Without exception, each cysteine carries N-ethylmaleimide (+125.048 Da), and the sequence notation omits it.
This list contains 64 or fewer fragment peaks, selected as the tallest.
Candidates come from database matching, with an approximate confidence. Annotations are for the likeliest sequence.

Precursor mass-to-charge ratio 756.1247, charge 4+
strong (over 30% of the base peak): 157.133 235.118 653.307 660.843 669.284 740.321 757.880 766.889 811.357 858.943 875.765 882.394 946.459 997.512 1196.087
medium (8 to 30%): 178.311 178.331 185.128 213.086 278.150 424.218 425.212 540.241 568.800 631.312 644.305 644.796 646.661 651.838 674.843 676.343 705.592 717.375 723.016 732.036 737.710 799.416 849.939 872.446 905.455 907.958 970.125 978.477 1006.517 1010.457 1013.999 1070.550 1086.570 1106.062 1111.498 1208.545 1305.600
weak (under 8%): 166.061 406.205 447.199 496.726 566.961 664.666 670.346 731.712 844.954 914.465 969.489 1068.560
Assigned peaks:
858.943,b16^2
875.765,y24^3
653.307,y12^2
1196.087,y22^2
740.321,y6
811.357,y7
946.459,y26^3
882.394,y8
235.118,int. PH
997.512,b19-H2O^2
157.133,a2
669.284,y5
1070.550,b20^2
849.939,b16-H2O^2
185.128,b2
1006.517,b19^2
540.241,y4
737.710,b21^3
425.212,y3
644.305,y12-H2O^2
1305.600,y12
1010.457,y9
1208.545,y11
213.086,int. PD
1106.062,b21^2
1111.498,y10
424.218,int. PPTQ
717.375,int. PHPQTR
644.796,y12-NH3^2
631.312,b6
970.125,y27^3
496.726,y9-H2O^2
447.199,int. PDPH
Hits:
1. LAPDPHPQTRPPPQPSPPTQAAAEDSYR - 0.99
PTMs: none
Calculated monoisotopic mass: 3020.4740 Da
Mass error: -1.4 ppm
From protein: Uncharacterized protein (FGENESH: predicted gene_5.391, A0A0K3CEL2)
Protein positions: 204-231
Precursor neutral mass: 3020.470 Da
Order not shown by the fragments: P3-D4, P5-H6, P7-S16, S26-R28

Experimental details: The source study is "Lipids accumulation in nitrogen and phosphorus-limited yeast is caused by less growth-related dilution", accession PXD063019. The study's record names Yarrowia lipolytica and Rhodotorula toruloides. Experimental condition: strain: IFO0880; material: cells; method: label-free data-dependent acquisition, Orbitrap Fusion Lumos. Protease for the digest: trypsin. Method used for fragmentation: HCD.